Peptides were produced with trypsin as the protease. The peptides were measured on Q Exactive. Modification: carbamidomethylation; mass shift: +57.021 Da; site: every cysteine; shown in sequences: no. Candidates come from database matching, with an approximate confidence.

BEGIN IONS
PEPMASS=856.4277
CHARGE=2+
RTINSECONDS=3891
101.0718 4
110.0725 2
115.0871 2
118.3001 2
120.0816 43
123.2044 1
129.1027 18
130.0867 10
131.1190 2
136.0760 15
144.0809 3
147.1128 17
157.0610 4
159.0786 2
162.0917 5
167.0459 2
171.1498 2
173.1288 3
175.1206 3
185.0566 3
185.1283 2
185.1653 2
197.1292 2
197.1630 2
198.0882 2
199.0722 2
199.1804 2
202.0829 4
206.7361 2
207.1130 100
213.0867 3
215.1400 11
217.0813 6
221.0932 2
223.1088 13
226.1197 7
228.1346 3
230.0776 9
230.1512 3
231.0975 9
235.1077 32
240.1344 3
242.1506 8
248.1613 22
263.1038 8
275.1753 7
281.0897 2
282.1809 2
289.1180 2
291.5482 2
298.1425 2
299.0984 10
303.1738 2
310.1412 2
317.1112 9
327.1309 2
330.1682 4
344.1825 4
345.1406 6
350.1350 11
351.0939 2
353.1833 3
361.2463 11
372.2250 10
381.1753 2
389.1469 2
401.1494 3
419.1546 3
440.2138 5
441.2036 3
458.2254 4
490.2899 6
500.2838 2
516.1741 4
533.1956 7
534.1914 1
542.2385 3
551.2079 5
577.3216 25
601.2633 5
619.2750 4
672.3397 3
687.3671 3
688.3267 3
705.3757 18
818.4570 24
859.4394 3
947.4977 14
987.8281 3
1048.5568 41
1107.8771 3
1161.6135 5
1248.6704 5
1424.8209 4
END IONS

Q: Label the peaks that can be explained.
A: imm Q (101.07), imm F (120.08), y1-18 (129.10), y1-17 (130.09), y1 (147.11), int(LT-18) (197.13), int(SE-18) (199.07), int(NS) (202.08), a2 (207.11), int(TE-18) (213.09), int(LT) (215.14), int(SE) (217.08), int(DN) (230.08), y2-18 (230.15), int(TE) (231.10), b2 (235.11), int(LQ) (242.15), y2 (248.16), int(FD) (263.10), int(DNS-18) (299.10), int(DNS) (317.11), int(QSE-18) (327.13), int(SEL) (330.17), int(LTE) (344.18), int(QSE) (345.14), b3 (350.14), y3 (361.25), int(ELQS) (458.23), y4 (490.29), b5-18 (533.20), b5-17 (534.19), b5 (551.21), y5 (577.32), y6-18 (687.37), y6 (705.38), y7 (818.46), y8 (947.50), y9 (1048.56), y10 (1161.61), y11 (1248.67)

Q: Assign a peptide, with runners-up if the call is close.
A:
  SFDNSLTELQSELTK	99%

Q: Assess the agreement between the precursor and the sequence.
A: Referenced to the computed m/z of 856.4229, the error is +5.6 ppm.

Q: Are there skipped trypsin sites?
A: It has none.